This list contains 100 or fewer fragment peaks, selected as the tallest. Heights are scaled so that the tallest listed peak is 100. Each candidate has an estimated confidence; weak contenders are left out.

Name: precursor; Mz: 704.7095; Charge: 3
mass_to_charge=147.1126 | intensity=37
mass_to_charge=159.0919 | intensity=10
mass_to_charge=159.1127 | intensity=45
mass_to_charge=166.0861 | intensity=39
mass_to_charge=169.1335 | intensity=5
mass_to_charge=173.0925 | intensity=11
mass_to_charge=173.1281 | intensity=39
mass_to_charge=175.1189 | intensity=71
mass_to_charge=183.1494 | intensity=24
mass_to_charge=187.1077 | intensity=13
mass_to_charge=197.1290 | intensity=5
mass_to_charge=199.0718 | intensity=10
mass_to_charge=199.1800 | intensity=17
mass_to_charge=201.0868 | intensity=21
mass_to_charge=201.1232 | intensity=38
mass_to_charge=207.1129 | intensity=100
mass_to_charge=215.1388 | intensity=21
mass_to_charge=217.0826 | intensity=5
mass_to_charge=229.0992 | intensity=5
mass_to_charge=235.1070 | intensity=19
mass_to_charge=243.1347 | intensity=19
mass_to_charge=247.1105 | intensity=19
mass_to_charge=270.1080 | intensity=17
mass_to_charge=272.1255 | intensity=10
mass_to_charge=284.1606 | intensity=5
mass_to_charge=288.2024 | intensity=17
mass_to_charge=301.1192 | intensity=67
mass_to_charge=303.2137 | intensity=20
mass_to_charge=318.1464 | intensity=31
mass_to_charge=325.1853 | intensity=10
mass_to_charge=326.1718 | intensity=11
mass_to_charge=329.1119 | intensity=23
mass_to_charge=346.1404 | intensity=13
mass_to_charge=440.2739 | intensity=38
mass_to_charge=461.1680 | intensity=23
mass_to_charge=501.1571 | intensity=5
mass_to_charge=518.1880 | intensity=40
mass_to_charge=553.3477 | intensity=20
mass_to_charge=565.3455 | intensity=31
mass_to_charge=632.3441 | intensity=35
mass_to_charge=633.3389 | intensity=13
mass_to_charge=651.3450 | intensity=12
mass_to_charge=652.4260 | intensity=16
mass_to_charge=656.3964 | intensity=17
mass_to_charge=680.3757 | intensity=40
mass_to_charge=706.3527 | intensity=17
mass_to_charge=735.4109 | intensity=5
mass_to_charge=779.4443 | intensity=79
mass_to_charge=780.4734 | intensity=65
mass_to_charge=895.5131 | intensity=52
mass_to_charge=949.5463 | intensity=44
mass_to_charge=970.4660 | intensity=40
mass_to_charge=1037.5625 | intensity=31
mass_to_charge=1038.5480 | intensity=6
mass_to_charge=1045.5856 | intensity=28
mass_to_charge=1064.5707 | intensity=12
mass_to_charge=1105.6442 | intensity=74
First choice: AYTSLLEDNPLDQVIHKR
Confidence: 99%
Alternative assignments: none found
Chemical formula: C93H150N26O30 | Intensity explained: 34% | Order not fixed by the main ion series: A1-Y2, T3-N9, P10-L11
Marked peaks:
mz,ion
175.1189,y1
207.1129,a2
235.1070,b2
303.2137,y2
318.1464,b3-18
325.1853,int. NPL
326.1718,int. PLD
440.2739,y3
553.3477,y4
652.4260,y5
780.4734,y6
895.5131,y7
1105.6442,y9

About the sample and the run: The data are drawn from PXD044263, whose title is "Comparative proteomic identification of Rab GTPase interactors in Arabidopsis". Biological source: Arabidopsis thaliana. Sample details: strain: Col-0; material: roots; treatment: naphthyl acetic acid; dose: 5 µM; time: 3 days after treatment (17 days growth); medium: 0.3x Murashige and Skoog, 1% sucrose, liquid; extract: anti-GFP co-immunoprecipitation of crosslinked microsomes. The proteins underwent trypsin digestion. Instrument | Q Exactive.